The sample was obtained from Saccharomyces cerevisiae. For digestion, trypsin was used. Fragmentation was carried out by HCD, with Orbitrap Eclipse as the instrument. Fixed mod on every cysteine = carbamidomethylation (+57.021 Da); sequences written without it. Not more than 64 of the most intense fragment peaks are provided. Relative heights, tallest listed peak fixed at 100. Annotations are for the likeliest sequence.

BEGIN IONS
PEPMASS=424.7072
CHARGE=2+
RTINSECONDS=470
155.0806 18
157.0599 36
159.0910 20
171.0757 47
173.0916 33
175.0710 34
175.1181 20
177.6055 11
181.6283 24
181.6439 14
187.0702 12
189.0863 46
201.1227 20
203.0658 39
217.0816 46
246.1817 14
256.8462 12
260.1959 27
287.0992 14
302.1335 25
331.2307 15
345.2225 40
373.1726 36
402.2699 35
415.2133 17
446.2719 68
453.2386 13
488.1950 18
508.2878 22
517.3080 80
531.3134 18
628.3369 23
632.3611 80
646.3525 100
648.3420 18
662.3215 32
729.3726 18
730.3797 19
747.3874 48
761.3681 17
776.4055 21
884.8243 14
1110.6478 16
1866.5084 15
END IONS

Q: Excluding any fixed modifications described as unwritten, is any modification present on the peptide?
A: No.

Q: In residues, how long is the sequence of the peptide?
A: The peptide is 8 residues long.

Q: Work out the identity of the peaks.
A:
y1 +R 175.12
y3 +GL 345.22
y4 +T 446.27
y5 +A 517.31
y6 +E 646.35
y7 +D 761.37
b2 +SD 203.07
y6-H2O 628.34
a2 175.07
int. EAT 302.13

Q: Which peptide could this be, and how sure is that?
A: SDEATGLR (0.99)

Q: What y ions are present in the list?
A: y1, y3, y4, y5, y6 and y7.